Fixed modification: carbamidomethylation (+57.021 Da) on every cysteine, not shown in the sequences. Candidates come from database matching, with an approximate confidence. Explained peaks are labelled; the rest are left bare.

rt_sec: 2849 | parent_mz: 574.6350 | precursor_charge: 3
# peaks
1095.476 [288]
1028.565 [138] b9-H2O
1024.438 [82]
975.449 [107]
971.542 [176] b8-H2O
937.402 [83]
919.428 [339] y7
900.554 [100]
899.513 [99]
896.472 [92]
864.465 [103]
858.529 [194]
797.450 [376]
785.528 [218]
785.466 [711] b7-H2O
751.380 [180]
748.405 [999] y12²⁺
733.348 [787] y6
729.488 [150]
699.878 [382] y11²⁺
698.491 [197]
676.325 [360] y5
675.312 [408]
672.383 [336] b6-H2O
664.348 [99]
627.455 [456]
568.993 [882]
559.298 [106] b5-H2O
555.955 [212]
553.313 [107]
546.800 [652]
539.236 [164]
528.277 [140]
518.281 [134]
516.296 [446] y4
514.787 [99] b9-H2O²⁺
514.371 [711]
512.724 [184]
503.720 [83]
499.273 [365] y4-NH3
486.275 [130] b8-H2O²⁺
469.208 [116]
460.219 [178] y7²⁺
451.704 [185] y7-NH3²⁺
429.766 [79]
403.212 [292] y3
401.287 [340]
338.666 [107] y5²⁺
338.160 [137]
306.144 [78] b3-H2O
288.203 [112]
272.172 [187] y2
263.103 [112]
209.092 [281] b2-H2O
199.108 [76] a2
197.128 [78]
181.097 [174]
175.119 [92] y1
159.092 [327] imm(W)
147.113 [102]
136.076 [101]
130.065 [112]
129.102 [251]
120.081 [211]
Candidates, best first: {"EPPPRLLWGCLMPR": "99%"}
Mods: only the fixed ones | Elemental formula: C78H124N22O18S2 | Calculated monoisotopic mass: 1720.8905 Da | Precursor mass error: -4.3 ppm | Intensity explained: 46% | Backbone bonds with an ion: 9 of 13 | Neutral mass: 1720.883 Da

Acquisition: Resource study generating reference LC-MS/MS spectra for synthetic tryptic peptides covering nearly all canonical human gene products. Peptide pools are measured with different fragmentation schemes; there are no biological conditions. Conditions of this sample: run type: standard. Fragmentation method: HCD. No biological sample was used; the peptides were synthesised.